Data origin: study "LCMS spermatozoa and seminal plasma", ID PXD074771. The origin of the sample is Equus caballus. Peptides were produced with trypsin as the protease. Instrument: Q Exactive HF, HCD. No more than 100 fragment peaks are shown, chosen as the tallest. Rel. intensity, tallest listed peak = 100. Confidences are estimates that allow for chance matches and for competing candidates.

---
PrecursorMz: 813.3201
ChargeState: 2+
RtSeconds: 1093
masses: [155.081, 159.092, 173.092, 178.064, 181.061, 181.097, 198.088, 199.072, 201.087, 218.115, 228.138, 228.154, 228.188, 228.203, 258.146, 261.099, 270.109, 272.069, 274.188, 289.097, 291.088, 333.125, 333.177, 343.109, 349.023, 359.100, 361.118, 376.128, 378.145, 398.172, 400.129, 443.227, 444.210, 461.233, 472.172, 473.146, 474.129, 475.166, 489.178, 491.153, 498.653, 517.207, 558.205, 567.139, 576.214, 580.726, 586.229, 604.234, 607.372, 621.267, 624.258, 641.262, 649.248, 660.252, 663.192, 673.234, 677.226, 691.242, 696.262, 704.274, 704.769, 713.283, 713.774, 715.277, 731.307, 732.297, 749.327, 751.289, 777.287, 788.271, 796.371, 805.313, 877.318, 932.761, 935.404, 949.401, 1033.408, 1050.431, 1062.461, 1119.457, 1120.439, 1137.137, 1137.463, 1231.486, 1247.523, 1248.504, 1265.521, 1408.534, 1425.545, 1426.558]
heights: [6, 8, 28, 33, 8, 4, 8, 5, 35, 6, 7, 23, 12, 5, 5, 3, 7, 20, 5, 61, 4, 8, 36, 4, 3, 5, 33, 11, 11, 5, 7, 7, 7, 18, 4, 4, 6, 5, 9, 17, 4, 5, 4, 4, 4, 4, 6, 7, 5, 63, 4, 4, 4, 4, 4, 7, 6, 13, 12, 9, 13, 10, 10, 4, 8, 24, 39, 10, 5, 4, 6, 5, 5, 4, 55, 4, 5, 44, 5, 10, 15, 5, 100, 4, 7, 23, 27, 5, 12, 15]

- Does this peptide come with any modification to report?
  Yes; carbamidomethylation on C3 and carbamidomethylation on C9.

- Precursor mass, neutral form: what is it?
  1624.626 Da, calculated as (m/z − 1.00728) × 2.

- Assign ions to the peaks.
  y3 = 333.18; y4 = 461.23; y5 = 621.27; y6 = 749.33; y7 = 935.40; y8 = 1050.43; y9 = 1137.46; y10 = 1265.52; y11 = 1425.55; y11++ = 713.28; b2 = 201.09; b3 = 361.12; b4 = 489.18; b5 = 576.21; b6 = 691.24; b7 = 877.32; y2-H2O = 258.15; y4-H2O = 443.23; y4-NH3 = 444.21; y5-NH3 = 604.23; y6-H2O = 731.31; y6-NH3 = 732.30; y8-NH3 = 1033.41; y8-NH3++ = 517.21; y9-H2O = 1119.46; y9-NH3 = 1120.44; y10-H2O = 1247.52; y10-NH3 = 1248.50; y10-H2O++ = 624.26; y11-NH3 = 1408.53; y11-H2O++ = 704.27; y11-NH3++ = 704.77; b3-H2O = 343.11; b5-H2O = 558.21; b6-H2O = 673.23; a2 = 173.09; a3 = 333.13; int C(cam)Q = 289.10; int C(cam)QS = 376.13; int C(cam)QSD = 491.15; immonium W = 159.09; y11 13C = 1426.56

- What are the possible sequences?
  1) AEC(cam)QSDWQC(cam)QGEK (secure)

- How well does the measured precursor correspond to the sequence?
  Calculated m/z: 813.3196; error: +0.6 ppm.

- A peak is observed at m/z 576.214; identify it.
  The ion at m/z 576.214 is b5, corresponding to the first 5 residues (AECQS), charge 1+.

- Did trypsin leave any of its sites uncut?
  No.

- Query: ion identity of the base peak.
  For m/z 1137.463, the assignment is y9: the last 9 residues (SDWQCQGEK), charge 1+.